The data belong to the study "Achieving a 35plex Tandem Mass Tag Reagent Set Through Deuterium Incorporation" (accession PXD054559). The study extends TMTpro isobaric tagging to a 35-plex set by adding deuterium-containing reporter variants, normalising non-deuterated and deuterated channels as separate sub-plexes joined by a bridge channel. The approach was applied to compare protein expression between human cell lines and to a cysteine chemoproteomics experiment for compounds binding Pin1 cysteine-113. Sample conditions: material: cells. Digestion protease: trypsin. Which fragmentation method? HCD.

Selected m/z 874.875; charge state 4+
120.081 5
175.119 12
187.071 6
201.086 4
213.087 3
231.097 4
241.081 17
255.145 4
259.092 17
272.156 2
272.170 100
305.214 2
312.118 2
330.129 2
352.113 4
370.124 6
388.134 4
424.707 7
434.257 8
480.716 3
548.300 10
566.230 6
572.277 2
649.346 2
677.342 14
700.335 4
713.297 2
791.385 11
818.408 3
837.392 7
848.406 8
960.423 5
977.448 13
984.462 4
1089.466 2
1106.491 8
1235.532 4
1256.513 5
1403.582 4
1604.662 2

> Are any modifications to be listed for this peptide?
Yes, it is modified: a TMTpro tag on the N-terminus.

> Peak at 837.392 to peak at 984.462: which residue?
They sit 147.070 apart, and that matches phenylalanine (F) (residue mass 147.068).

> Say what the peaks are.
120.08: immonium F
175.12: y1+
187.07: int. GE
201.09: int. EA
213.09: int. DP
231.10: int. EE-CO
241.08: int. EE-H2O
255.15: y2-NH3+
259.09: int. EE
272.17: y2+
305.21: tag ion
312.12: int. EEA-H2O
330.13: int. EEA
370.12: int. EEE-H2O
388.13: int. EEE
434.26: b1+
548.30: b2+
572.28: y5+
649.35: a3+
677.34: b3+
700.34: y6+
791.39: b4+
837.39: y7+
848.41: b5+
960.42: b6-NH3+
977.45: b6+
984.46: y8+
1089.47: b7-NH3+
1106.49: b7+
1235.53: b8+
1604.66: b11-H2O+

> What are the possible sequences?
(tmtpro)-ENENGEEEEEEAEFGEEDLFHQQGDPR
Estimated probability: 99%
Alternative assignments: nothing close

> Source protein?
Lamin-B2 (LMNB2, Q03252), residues 585 to 611.

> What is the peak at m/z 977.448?
Ion b6+ is the peak at m/z 977.448: the first 6 residues (ENENGE), charge 1+.

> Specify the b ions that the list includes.
b1, b2, b3, b4, b5, b6, b7 and b8.

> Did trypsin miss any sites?
No.